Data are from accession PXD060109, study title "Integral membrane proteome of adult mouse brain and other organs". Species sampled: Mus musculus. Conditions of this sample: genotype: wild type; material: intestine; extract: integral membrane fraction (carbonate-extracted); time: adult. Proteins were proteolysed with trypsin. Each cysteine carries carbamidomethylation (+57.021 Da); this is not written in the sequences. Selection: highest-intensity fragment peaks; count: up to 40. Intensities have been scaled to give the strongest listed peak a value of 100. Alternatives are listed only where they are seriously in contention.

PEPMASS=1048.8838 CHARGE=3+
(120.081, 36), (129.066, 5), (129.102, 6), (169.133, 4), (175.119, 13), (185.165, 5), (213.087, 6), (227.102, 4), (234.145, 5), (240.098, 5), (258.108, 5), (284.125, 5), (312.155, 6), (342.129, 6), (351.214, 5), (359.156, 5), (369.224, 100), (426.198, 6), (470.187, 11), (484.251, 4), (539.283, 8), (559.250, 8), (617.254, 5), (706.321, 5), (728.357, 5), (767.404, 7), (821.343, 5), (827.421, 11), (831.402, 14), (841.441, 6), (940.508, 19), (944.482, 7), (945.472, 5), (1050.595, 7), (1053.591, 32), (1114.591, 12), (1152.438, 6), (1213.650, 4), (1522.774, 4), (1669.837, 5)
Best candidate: EQPDLNFRNPAVQEEIKEIITFWLSK, 0.60; or another sequence or form, 0.40
Measured neutral mass: 3143.630 Da
Fragment assignments:
- 120.081: Imm-F
- 129.102: y1-18
- 234.145: y2
- 240.098: b2-18
- 258.108: b2
- 470.187: b4